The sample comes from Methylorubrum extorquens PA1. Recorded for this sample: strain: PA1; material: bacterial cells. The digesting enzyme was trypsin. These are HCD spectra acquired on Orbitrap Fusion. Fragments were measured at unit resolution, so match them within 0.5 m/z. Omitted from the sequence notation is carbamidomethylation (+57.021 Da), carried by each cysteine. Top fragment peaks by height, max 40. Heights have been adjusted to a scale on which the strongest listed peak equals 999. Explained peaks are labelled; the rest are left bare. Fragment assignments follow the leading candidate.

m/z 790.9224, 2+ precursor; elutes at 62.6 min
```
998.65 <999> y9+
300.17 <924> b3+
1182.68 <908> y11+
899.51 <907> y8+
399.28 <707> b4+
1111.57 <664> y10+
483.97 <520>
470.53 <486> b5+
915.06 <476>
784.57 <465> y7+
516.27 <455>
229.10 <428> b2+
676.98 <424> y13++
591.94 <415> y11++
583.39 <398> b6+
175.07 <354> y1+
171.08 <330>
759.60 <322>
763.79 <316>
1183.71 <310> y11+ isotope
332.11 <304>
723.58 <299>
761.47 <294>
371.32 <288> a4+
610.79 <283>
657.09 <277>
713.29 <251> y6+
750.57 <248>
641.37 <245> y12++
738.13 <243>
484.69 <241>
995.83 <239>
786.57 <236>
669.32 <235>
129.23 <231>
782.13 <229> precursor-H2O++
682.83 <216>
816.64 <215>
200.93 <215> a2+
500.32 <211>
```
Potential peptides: {"DLAVALVDATQHTAR": 0.99}
Modifications: none
Formula: C67H113N21O23
Explained intensity: 61%
Bonds covered: 9 of 14
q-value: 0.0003
Observed mass: 1579.830 Da